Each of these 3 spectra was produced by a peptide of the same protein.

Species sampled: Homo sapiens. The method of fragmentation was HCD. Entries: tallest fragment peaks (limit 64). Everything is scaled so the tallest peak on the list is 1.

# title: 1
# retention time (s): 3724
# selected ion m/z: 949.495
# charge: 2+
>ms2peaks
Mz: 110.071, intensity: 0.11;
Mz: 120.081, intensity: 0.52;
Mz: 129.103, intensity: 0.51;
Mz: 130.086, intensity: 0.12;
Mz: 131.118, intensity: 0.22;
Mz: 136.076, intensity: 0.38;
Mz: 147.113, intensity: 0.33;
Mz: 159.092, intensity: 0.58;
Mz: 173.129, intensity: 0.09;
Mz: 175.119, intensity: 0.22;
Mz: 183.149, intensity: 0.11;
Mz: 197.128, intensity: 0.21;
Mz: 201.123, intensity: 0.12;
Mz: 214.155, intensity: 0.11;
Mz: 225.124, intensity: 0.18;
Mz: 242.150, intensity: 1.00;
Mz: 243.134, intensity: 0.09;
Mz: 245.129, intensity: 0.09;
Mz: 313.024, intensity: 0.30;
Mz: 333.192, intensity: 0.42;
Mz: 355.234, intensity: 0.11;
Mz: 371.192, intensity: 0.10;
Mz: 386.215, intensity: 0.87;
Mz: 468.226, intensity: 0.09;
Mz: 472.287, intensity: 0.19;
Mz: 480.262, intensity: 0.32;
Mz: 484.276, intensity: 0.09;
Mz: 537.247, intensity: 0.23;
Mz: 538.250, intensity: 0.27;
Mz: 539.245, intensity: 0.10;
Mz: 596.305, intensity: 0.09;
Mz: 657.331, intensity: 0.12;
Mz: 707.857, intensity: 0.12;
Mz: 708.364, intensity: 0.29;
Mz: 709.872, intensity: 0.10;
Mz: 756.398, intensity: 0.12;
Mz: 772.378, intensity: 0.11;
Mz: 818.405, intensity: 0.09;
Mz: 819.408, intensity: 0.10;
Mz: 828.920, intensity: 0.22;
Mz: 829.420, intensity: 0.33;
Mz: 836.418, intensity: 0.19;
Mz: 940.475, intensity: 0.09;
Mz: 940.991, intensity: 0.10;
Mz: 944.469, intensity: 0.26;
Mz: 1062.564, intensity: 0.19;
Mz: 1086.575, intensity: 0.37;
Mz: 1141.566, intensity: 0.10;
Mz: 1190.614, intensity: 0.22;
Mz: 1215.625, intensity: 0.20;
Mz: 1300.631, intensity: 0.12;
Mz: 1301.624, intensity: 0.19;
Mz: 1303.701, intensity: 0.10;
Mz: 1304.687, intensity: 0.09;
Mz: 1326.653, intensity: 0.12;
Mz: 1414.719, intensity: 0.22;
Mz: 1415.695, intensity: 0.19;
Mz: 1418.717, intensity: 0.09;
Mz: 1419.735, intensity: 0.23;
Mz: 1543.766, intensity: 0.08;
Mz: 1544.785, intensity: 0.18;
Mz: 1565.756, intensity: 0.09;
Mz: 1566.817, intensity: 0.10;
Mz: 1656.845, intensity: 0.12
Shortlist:
1. LQLEAQEHLQLDFWK	very strong
Fragment annotation: 147.11: y1, 333.19: y2, 480.26: y3, 708.36: y5, 836.42: y6, 1086.58: y8, 1215.63: y9, 1414.72: y11, 707.86: y11++, 1543.77: y12, 772.38: y12++, 1656.85: y13, 828.92: y13++, 242.15: b2, 355.23: b3, 484.28: b4, 1062.56: b9, 1190.61: b10, 1303.70: b11, 1418.72: b12, 709.87: b12++, 129.10: y1-H2O, 130.09: y1-NH3, 818.41: y6-H2O, 819.41: y6-NH3, 1326.65: y10-NH3, 225.12: b2-NH3, 214.16: a2, 940.48: precursor-H2O++, 940.99: precursor-NH3++, 243.13: int(LE), 371.19: int(QLE), 110.07: imm H, 120.08: imm F, 159.09: imm W, 829.42: y13++ iso1

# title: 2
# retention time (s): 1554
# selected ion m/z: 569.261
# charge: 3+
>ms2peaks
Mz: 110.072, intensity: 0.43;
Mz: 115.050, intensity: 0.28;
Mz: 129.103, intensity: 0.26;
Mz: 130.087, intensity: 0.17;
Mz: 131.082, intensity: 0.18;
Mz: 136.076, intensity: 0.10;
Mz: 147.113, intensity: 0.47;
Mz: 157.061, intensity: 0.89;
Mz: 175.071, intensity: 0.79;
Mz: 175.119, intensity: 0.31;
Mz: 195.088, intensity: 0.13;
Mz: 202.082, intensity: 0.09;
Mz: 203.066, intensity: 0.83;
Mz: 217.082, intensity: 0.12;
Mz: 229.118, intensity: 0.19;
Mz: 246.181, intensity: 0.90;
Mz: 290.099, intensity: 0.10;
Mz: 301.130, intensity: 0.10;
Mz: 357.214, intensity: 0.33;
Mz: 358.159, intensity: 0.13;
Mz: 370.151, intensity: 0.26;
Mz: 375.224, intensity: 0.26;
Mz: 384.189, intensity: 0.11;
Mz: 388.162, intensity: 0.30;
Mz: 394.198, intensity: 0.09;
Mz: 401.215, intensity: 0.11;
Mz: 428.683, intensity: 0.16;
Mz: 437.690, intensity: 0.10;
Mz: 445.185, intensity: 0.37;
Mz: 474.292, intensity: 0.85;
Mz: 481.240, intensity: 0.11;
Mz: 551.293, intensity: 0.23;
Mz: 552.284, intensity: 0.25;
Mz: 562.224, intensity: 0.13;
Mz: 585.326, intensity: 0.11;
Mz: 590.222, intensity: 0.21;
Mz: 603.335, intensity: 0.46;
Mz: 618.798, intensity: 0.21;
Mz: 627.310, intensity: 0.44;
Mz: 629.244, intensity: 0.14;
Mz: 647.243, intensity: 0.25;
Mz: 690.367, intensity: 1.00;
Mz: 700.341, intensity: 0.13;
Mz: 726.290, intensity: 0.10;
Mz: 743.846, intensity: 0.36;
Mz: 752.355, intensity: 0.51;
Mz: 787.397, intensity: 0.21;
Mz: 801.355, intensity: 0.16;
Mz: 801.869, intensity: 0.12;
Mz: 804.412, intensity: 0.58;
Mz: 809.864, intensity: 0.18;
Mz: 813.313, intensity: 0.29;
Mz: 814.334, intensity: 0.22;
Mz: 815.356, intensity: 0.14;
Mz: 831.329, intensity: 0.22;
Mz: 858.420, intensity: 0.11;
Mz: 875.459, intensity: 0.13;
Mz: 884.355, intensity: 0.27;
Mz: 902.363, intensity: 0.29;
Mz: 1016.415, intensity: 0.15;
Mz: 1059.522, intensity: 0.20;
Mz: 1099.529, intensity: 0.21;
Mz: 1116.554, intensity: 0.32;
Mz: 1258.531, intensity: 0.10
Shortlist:
1. SDSYHGPSANSEVEVK	very strong
Fragment annotation: 147.11: y1, 246.18: y2, 375.22: y3, 474.29: y4, 603.34: y5, 690.37: y6, 804.41: y7, 1116.55: y11, 627.31: y12++, 752.36: y14++, 809.86: y15++, 203.07: b2, 290.10: b3, 590.22: b5, 647.24: b6, 831.33: b8, 902.36: b9, 1016.42: b10, 129.10: y1-H2O, 130.09: y1-NH3, 357.21: y3-H2O, 585.33: y5-H2O, 394.20: y7-NH3++, 858.42: y8-NH3, 1099.53: y11-NH3, 618.80: y12-NH3++, 743.85: y14-NH3++, 801.36: y15-NH3++, 726.29: b7-H2O, 813.31: b8-H2O, 884.36: b9-H2O, 175.07: a2, 562.22: a5, 195.09: int(HG), 202.08: int(NS), 217.08: int(SE), 229.12: int(EV), 301.13: int(YH), 358.16: int(EVE), 370.15: int(SYH-H2O), 388.16: int(SYH), 445.19: int(SYHG), 110.07: imm H, 136.08: imm Y

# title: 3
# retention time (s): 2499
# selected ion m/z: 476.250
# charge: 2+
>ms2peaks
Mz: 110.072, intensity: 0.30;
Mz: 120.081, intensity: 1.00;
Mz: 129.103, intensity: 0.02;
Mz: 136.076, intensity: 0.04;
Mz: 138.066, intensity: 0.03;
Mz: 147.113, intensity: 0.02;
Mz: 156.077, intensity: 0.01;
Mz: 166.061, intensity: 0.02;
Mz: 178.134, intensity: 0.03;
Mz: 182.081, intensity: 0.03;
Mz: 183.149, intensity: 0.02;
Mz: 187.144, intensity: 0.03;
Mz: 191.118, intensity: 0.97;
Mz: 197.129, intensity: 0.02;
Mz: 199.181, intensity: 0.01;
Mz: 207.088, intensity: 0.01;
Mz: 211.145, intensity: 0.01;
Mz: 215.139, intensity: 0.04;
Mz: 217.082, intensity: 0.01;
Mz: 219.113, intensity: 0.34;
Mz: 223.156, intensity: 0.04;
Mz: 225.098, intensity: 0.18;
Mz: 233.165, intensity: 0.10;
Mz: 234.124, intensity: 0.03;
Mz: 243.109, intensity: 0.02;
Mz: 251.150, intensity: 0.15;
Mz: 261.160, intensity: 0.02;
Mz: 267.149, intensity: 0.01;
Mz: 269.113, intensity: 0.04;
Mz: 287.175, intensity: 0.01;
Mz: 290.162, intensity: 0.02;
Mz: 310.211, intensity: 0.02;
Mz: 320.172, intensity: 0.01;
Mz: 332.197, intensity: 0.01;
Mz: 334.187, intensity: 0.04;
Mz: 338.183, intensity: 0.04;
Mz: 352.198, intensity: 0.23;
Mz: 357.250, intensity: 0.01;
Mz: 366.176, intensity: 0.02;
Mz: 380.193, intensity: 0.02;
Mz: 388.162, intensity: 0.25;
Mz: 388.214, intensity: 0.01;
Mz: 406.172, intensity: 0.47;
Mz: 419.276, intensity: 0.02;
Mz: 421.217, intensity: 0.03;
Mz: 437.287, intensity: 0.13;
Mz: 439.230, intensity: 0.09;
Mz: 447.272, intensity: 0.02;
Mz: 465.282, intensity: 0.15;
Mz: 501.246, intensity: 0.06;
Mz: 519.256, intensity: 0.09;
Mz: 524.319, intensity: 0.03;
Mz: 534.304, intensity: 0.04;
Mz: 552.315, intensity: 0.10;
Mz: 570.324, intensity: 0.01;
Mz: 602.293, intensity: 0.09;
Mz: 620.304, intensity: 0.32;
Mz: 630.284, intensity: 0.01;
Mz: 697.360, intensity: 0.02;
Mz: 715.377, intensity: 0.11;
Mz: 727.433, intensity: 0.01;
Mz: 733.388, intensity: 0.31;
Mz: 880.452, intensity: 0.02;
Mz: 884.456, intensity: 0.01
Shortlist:
1. AFITLHSY	very strong
Fragment annotation: 182.08: y1, 269.11: y2, 406.17: y3, 519.26: y4, 620.30: y5, 733.39: y6, 880.45: y7, 219.11: b2, 332.20: b3, 388.16: y3-H2O, 501.25: y4-H2O, 602.29: y5-H2O, 715.38: y6-H2O, 191.12: a2, 187.14: int(IT-CO), 197.13: int(IT-H2O), 207.09: int(HS-H2O), 215.14: int(IT), 223.16: int(LH-CO), 225.10: int(HS), 233.17: int(FI-CO), 251.15: int(LH), 261.16: int(FI), 320.17: int(LHS-H2O), 334.19: int(TLH-H2O), 338.18: int(LHS), 352.20: int(TLH), 439.23: int(TLHS), 465.28: int(ITLH), 110.07: imm H, 120.08: imm F, 136.08: imm Y

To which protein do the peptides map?
Carboxypeptidase A2 (CPA2, P48052).

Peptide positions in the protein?
LQLEAQEHLQLDFWK (42-56), SDSYHGPSANSEVEVK (272-287), AFITLHSY (301-308).

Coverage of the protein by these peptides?
They cover 9% of the protein, 39 of its 419 residues.